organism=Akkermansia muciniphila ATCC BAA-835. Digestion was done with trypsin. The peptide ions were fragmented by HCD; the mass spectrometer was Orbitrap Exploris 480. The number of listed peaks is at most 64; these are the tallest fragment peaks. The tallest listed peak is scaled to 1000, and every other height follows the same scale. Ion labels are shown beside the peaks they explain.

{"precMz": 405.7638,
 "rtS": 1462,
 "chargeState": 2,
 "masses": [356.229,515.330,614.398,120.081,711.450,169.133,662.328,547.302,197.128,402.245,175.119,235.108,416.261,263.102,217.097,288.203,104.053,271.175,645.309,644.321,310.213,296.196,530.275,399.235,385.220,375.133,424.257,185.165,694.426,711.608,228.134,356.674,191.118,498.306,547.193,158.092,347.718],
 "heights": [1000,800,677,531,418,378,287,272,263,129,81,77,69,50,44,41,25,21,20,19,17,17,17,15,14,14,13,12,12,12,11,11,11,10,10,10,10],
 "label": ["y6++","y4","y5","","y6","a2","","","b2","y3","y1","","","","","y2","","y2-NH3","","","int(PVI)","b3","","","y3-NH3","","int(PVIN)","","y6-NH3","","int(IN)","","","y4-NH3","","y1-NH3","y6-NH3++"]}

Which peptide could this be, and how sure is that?
VPVINLR
ID confidence: secure

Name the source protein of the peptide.
Elongation factor P (efp, B2UQH2), residues 4 to 10.

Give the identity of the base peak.
m/z 356.229 represents y6++, namely the last 6 residues (PVINLR), charge 2+.